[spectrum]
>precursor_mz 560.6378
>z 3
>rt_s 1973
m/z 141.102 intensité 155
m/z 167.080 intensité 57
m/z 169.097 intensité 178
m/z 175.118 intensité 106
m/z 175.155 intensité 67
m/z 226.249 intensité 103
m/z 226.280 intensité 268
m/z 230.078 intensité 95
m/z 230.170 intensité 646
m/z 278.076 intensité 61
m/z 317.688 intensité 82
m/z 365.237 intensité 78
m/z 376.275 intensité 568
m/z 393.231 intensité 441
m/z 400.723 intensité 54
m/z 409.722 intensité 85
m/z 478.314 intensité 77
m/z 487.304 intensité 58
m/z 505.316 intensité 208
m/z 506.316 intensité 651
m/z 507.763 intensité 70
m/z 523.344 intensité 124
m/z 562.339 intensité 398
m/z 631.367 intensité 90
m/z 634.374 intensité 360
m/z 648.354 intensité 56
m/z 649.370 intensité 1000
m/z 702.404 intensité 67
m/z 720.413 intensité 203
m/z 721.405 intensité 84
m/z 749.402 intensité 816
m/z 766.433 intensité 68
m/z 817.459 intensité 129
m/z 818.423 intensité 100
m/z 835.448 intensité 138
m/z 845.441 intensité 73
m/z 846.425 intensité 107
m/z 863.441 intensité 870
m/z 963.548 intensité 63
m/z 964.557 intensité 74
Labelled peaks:
internal-PA-CO	141.102
internal-PA	169.097
internal-DN	230.078
tag ion	230.170
a1	365.237
y1	376.275
b1	393.231
y6-NH3 2+	400.723
y2-H2O	487.304
y2	505.316
b2	506.316
y3	562.339
y4-H2O	631.367
b3	634.374
y4	649.370
y5-H2O	702.404
y5	720.413
a4	721.405
b4	749.402
y6	817.459
a5	835.448
b5-H2O	845.441
b5-NH3	846.425
b5	863.441
Likeliest peptide: [+229.1629]-YLQDNPASGEK[+229.1629] (99%)
Formula: C68[13C]8H120N16[15N]2O24
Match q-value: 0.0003
Protein: Lanosterol 14-alpha demethylase (CYP51A1, Q16850)
Protein positions: 432-442
Protein's organism: Homo sapiens
Order taken from the database: none

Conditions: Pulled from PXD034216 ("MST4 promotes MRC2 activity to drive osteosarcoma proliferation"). The specimen is from Homo sapiens. Recorded for this sample: strain: SaOS-2; material: osteosarcoma cells; tmt mix: MST4 overexpression and empty vector control, three replicates each. The protease used was trypsin. The instrument in this experiment was Orbitrap Fusion; ions were fragmented by HCD.